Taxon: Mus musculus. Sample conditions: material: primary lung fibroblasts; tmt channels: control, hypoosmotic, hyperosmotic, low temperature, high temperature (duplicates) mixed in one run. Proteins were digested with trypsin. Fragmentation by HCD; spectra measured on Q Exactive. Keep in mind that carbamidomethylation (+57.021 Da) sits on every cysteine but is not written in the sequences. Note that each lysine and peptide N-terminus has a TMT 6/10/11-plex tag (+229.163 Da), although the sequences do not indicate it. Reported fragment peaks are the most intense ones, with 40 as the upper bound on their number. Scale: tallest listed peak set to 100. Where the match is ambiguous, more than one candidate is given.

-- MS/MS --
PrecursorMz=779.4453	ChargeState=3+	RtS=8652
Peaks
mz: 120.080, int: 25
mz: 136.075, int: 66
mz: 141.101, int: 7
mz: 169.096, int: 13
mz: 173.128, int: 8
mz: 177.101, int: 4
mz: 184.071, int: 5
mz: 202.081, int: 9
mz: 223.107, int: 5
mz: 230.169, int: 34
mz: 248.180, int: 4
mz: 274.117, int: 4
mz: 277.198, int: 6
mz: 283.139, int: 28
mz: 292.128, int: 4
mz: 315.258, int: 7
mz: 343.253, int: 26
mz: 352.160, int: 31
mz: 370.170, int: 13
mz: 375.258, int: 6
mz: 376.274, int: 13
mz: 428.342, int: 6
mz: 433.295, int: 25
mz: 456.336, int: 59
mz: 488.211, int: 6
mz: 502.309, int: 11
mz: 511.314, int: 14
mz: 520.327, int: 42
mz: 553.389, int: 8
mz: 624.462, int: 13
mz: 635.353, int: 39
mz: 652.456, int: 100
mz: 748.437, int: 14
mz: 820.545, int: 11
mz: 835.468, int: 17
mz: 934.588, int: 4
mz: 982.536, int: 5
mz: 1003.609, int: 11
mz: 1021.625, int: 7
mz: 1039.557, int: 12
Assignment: LIPVPANSYLGFSIDSGK
Reliability: 99%
Other contenders: -
Modifications: only the fixed ones; Chemical formula: C103[13C]8H176N22[15N]2O30; Bond coverage: 15 of 17; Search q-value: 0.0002; Protein match: Isoform Alpha-7X1A of Integrin alpha-7 (Itga7, Q61738-2); Position in protein: 258-275; Protein's organism: Mus musculus; Precursor neutral mass: 2335.314 Da; Residues whose order the peaks leave open: P5-A6, Y9-L10
Identified fragments:
y1 376.274
y2 433.295
y3 520.327
y4 635.353
y5 748.437
y6 835.468
y7 982.536
y8 1039.557
b1 343.253
b2 456.336
b3 553.389
b4 652.456
b6 820.545
b7 934.588
b8 1021.625
b8-H2O 1003.609
a1 315.258
a2 428.342
a4 624.462
int PA-CO 141.101
int PA 169.096
int NS-H2O 184.071
int NS 202.081
int GFS-H2O 274.117
int PAN 283.139
int GFS 292.128
int PANS 370.170
immonium F 120.080
immonium Y 136.075
intact tag 230.169